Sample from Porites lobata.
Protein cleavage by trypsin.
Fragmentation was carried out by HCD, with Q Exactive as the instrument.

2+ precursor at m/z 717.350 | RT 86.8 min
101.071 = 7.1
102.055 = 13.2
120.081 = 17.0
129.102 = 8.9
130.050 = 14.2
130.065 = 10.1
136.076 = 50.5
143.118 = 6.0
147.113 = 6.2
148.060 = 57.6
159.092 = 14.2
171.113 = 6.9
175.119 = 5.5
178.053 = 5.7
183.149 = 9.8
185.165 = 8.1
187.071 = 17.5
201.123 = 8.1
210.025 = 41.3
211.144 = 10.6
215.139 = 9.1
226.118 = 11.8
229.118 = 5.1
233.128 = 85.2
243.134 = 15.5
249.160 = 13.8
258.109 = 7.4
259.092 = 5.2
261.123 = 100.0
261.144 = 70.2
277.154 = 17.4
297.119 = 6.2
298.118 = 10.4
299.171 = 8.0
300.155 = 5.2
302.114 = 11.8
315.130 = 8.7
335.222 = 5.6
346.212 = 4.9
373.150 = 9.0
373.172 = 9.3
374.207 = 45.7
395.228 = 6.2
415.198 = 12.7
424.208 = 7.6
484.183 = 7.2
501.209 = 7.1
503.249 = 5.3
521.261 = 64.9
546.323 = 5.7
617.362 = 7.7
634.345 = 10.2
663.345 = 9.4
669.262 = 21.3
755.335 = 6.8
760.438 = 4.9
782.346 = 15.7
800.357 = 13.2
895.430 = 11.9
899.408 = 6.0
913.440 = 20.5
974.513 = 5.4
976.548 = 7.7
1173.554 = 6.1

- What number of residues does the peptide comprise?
  12 amino acid residues.

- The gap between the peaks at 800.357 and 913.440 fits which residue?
  Difference 113.083, in line with leucine or isoleucine (L/I) (residue mass 113.084).

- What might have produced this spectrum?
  {"EWGEQGLLPYLE": "99%"}

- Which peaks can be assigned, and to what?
  y1+ at 148.060; y2+ at 261.144; y3+ at 424.208; y4+ at 521.261; y5+ at 634.345; b3+ at 373.150; b7+ at 800.357; b8+ at 913.440; b10+ at 1173.554; y1-H2O+ at 130.050; y2-H2O+ at 243.134; y4-H2O+ at 503.249; b2-H2O+ at 298.118; b4-H2O+ at 484.183; b6-H2O+ at 669.262; b7-H2O+ at 782.346; b8-H2O+ at 895.430; a1+ at 102.055; GL-CO internal at 143.118; GL internal at 171.113; LP-CO internal at 183.149; GE internal at 187.071; LP internal at 211.144; PY-CO internal at 233.128; YL-CO internal at 249.160; EQ internal at 258.109; PY internal at 261.123; YL internal at 277.154; GEQ-H2O internal at 297.119; QGL internal at 299.171; GEQ internal at 315.130; LPY internal at 374.207; WGEQ internal at 501.209; Imm-Q at 101.071; Imm-Y at 136.076; Imm-W at 159.092

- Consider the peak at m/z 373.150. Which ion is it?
  At m/z 373.150: b3+, corresponding to the first 3 residues (EWG), charge 1+.

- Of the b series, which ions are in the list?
  b3, b7, b8 and b10.